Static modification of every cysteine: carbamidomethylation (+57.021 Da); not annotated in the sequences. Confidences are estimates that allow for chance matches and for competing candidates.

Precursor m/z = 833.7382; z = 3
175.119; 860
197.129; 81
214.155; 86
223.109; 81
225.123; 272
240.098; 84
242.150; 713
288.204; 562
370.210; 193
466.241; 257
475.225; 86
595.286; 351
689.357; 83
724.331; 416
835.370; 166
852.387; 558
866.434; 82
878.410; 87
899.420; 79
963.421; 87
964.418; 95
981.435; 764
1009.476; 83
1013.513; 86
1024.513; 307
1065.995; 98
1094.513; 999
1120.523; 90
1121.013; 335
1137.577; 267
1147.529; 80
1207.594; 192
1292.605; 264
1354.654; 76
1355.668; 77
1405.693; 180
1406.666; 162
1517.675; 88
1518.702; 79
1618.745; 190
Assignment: LQQLFNHTM(diox)FILEQEEYQR
Confidence: probable
Other possibilities: none found
Theoretical neutral mass: 2498.1900 Da | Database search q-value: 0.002 | Observed mass: 2498.193 Da
Annotation: 175.119 = y1 | 466.241 = y3 | 595.286 = y4 | 724.331 = y5 | 852.387 = y6 | 981.435 = y7 | 1094.513 = y8 | 1207.594 = y9 | 1354.654 = y10 | 1517.675 = y11 | 1618.745 = y12 | 878.410 = y13^2+ | 242.150 = b2 | 370.210 = b3 | 1292.605 = b10 | 1405.693 = b11 | 835.370 = y6-NH3 | 963.421 = y7-H2O | 1120.523 = y17-H2O^2+ | 1121.013 = y17-NH3^2+ | 225.123 = b2-NH3 | 214.155 = a2 | 964.418 = y7-H2O 13C | 1355.668 = y10 13C

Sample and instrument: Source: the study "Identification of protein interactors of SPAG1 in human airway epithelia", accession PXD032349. organism=Homo sapiens. Digestion was done with trypsin. MS instrument: Q Exactive HF | fragmentation: HCD.